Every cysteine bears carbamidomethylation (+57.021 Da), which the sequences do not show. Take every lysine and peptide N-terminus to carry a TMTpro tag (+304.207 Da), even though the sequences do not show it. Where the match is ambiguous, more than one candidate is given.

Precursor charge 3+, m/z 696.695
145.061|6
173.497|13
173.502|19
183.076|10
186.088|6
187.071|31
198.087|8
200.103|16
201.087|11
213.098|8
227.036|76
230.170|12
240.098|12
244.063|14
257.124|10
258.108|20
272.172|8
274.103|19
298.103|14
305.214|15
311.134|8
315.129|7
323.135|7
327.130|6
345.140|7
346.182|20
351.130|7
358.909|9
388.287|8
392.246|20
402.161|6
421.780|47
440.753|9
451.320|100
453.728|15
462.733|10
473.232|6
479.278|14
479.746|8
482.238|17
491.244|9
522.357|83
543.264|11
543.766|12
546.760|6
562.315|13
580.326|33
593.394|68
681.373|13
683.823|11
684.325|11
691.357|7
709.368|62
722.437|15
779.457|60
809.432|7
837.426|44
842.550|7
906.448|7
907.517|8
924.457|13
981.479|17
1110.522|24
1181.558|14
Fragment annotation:
451.320 y1 +K
522.357 y2 +A
593.394 y3 +A
722.437 y4 +E
779.457 y5 +G
907.517 y6 +Q
392.246 b1 +S
479.278 b2 +S
580.326 b3 +T
709.368 b4 +E
837.426 b5 +Q
924.457 b6 +S
981.479 b7 +G
1110.522 b8 +E
1181.558 b9 +A
562.315 b3-H2O
691.357 b4-H2O
906.448 b6-H2O
681.373 a4
809.432 a5
145.061 int SG
183.076 int EA-H2O
186.088 int QG
187.071 int GE
200.103 int AQ
201.087 int EA
240.098 int EQ-H2O
257.124 int AQG
258.108 int EQ
274.103 int SGE
315.129 int QGE
327.130 int EQS-H2O
345.140 int EQS
402.161 int EQSG
305.214 intact tag
Peptide: SSTEQSGEAQGEAAK
Reliability: almost certain
Mods: only the fixed ones; Formula: C73[13C]14H144N20[15N]4O34; Intensity explained: 66%; Backbone bonds with an ion: 14 of 14; From protein: cAMP-dependent protein kinase inhibitor alpha (Pkia, P63249)

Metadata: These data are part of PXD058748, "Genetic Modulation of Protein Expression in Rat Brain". The specimen is from Rattus norvegicus. Sample conditions: material: whole brain. Digest: trypsin. The spectra come from Orbitrap Fusion, and fragmentation was by HCD.